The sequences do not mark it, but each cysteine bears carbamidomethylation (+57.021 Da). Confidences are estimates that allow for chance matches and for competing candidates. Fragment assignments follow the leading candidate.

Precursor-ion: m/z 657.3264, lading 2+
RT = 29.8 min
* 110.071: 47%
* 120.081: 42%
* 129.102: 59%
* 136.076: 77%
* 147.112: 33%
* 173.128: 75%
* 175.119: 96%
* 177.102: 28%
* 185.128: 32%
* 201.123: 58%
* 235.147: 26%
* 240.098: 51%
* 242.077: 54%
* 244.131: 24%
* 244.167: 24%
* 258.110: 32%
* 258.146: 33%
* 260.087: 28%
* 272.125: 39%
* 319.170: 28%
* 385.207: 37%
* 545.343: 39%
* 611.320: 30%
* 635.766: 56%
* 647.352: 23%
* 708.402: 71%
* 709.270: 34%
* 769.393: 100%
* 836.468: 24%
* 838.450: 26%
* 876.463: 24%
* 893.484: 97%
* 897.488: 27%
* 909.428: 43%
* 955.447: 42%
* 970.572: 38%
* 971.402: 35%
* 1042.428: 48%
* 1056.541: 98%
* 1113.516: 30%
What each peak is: 175.12 [y1] | 545.34 [y5] | 708.40 [y6] | 836.47 [y7] | 893.48 [y8] | 1056.54 [y9] | 258.11 [b2] | 876.46 [y8-17] | 240.10 [b2-18] | 136.08 [imm Y]
Candidate peptides:
* EQYGQYSLAVR (almost certain, 99%)
Mods: none; Monoisotopic mass: 1312.6412 Da; Share of listed intensity explained: 34%; Bonds covered: 6 of 10

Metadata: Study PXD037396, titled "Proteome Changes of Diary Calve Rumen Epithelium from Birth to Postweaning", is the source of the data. Material from Bos taurus was analysed. The sample: strain: Holstein; material: rumen epithelium. Protein cleavage by trypsin. Instrument used: Q Exactive HF. Fragmentation used: HCD.